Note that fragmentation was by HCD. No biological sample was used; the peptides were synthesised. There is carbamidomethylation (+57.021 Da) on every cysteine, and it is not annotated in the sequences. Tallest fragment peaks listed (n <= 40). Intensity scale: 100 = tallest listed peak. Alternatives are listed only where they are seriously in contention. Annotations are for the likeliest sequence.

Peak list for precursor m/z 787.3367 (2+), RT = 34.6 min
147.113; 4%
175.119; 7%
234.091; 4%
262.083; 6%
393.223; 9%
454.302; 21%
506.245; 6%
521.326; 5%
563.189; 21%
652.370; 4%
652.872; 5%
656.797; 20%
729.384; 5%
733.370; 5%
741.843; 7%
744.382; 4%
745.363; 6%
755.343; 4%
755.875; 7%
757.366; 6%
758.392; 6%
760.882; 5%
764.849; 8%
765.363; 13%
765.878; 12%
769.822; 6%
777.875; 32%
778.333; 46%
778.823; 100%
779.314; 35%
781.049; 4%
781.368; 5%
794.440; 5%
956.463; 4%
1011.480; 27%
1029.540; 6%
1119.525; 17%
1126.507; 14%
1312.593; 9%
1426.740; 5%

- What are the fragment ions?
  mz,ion
175.119,y(1)
234.091,a(2)
262.083,b(2)
393.223,y(3)
506.245,y(8)++
521.326,y(4)
563.189,b(4)
656.797,y(10)++
778.333,parent-H2O++
778.823,parent-NH3++
794.440,y(6)
1011.480,y(8)
1126.507,y(9)
1312.593,y(10)

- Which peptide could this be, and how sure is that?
  1) CTWDGCSWKFAR: firm

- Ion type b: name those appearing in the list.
  b2 and b4.

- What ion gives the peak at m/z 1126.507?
  m/z 1126.507: y(9), the last 9 residues (DGCSWKFAR), charge 1+.